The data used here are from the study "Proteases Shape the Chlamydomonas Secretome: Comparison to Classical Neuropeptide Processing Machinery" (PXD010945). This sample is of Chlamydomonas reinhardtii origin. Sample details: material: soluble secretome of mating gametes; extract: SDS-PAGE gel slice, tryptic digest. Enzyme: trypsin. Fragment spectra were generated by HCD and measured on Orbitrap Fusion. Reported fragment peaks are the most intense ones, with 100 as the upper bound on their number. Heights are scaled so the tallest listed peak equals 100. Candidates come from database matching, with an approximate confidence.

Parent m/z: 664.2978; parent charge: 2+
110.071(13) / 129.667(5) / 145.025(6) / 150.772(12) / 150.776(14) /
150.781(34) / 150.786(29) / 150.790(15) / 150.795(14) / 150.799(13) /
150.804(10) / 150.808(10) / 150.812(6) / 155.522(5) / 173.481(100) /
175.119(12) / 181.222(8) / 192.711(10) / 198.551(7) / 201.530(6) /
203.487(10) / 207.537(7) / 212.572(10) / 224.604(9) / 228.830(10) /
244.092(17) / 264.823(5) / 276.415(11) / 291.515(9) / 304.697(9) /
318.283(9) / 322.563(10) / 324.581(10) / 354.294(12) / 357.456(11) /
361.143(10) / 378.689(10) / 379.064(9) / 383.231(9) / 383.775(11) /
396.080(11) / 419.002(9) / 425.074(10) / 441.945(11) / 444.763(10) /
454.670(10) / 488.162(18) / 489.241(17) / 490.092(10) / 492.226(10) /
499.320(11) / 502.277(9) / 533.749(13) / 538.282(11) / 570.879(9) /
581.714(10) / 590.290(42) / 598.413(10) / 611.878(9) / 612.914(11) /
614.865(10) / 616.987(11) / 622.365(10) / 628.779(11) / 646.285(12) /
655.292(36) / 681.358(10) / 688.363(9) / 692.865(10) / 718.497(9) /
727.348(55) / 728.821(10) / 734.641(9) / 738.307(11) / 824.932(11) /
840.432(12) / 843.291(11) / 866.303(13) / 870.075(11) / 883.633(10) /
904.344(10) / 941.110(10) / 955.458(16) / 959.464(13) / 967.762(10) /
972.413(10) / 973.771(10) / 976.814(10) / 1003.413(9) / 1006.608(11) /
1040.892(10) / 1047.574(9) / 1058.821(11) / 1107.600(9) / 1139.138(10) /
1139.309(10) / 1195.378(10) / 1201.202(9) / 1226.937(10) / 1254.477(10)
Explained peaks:
175.119 → y1 +R
489.241 → y4 +ANE
590.290 → y5 +T
727.348 → y6 +H
840.432 → y7 +I
955.458 → y8 +D
628.779 → y11(2+) +GDE
244.092 → b3 +AGD
488.162 → b5 +ED
738.307 → b7 +IH
533.749 → y9-18(2+)
655.292 → p-18(2+)
110.071 → imm H
Rank 1: AGDEDIHTANER, 0.99
Mods: none; Elemental formula: C52H82N18O23; Precursor mass error: +0.8 ppm; Explained intensity: 21%; Bond coverage: 8 of 11; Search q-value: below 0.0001; Measured neutral mass: 1326.581 Da; Order not shown by the fragments: G2-D3, A9-E11